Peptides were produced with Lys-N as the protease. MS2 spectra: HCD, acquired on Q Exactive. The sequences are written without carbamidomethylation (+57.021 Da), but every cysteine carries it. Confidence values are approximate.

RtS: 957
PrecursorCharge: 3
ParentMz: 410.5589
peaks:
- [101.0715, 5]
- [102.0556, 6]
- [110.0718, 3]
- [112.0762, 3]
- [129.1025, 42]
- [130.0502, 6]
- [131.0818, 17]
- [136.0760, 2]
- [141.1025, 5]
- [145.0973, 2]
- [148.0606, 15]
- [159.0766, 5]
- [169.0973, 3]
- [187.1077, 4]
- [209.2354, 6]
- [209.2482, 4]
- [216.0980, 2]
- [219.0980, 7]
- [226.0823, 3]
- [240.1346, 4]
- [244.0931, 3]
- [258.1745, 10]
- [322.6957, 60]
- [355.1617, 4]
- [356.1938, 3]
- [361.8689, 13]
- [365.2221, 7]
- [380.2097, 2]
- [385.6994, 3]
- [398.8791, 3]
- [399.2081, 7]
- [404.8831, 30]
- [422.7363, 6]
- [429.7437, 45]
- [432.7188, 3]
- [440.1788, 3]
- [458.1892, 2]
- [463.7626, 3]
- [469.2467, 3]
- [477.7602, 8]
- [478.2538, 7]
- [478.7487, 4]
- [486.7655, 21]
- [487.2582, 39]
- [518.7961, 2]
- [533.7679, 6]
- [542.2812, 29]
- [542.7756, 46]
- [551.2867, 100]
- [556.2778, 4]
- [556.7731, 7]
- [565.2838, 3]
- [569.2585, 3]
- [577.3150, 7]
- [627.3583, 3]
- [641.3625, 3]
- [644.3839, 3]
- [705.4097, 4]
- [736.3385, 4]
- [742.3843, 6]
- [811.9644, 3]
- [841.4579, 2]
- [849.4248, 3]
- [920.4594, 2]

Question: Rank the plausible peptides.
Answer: KQDVDRRLAE
Confidence: 0.99

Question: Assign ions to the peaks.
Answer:
- 101.0715: immonium Q
- 102.0556: immonium E
- 130.0502: y1-H2O
- 148.0606: y1
- 216.0980: int. QD-CO
- 219.0980: y2
- 240.1346: b2-NH3
- 244.0931: int. QD
- 322.6957: y5^2+
- 355.1617: b3-NH3
- 380.2097: y6^2+
- 404.8831: prec-NH3^3+
- 429.7437: y7^2+
- 458.1892: int. QDVD
- 478.2538: y8-H2O^2+
- 478.7487: y8-NH3^2+
- 487.2582: y8^2+
- 542.2812: y9-H2O^2+
- 542.7756: y9-NH3^2+
- 551.2867: y9^2+
- 569.2585: b5-NH3
- 627.3583: y5-NH3
- 644.3839: y5
- 742.3843: b6
- 841.4579: y7-NH3

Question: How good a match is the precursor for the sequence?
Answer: The calculated m/z equals 410.5581; accordingly, the error equals +2.0 ppm.

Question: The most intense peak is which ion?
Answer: It is y9^2+ at m/z 551.2867: the last 9 residues (QDVDRRLAE), charge 2+.

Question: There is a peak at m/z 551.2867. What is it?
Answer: You are looking at y9^2+ at m/z 551.2867, which corresponds to the last 9 residues (QDVDRRLAE), charge 2+.

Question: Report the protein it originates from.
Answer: Paramyosin (A0A1I8JI03), residues 1595 to 1604; it is shared, with other genes numbering 3.